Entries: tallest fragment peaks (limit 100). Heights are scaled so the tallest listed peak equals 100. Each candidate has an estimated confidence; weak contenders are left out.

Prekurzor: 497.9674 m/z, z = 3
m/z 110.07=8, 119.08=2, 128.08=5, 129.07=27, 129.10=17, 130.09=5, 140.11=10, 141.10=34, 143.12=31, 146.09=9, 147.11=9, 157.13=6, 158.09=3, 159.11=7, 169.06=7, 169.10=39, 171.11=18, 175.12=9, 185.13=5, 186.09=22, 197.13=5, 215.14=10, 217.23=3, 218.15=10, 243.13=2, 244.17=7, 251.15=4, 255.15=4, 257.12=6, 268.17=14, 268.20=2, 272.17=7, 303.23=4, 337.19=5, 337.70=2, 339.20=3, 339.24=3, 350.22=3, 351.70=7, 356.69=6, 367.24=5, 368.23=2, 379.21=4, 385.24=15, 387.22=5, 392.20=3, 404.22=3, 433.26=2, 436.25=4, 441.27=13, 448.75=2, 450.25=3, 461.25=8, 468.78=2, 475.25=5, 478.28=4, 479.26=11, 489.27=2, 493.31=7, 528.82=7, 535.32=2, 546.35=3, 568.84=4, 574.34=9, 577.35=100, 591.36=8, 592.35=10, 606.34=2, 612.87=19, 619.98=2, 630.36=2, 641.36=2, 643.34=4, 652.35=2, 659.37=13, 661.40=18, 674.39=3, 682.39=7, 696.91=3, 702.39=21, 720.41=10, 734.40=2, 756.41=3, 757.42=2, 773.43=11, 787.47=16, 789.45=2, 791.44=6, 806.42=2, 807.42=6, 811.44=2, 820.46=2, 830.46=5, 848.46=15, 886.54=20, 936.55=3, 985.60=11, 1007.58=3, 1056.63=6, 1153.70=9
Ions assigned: 147.11 [y1+] | 218.15 [y2+] | 475.25 [y4+] | 659.37 [y5+] | 787.47 [y6+] | 886.54 [y7+] | 985.60 [y8+] | 493.31 [y8++] | 1056.63 [y9+] | 528.82 [y9++] | 1153.70 [y10+] | 577.35 [y10++] | 612.87 [y11++] | 661.40 [y12++] | 441.27 [y12+++] | 696.91 [y13++] | 171.11 [b2+] | 268.17 [b3+] | 339.20 [b4+] | 436.25 [b5+] | 129.10 [y1-H2O+] | 130.09 [y1-NH3+] | 641.36 [y5-H2O+] | 385.24 [y6-H2O++] | 568.84 [y10-NH3++] | 143.12 [a2+] | 141.10 [int. AP-CO] | 169.10 [int. AP] | 337.19 [int. APAP] | 367.24 [int. PAVV] | 535.32 [int. PAPAVV]
Ranking: {"VAPAPAVVKK(+56.03)QEAK": "90%"}
Mods: propionylation on K10 | Chemical formula: C68H118N18O19 | Explained intensity: 54% | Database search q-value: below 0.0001 | Protein: Large ribosomal subunit protein eL8 (RPL7A, P62424) | Residues the ladder does not order: Q11-E12

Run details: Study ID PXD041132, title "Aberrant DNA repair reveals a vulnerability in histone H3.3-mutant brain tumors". The biological material was derived from Homo sapiens. The enzyme used for digestion was trypsin. Mass spectrometer: Q Exactive HF. Fragmentation method: HCD.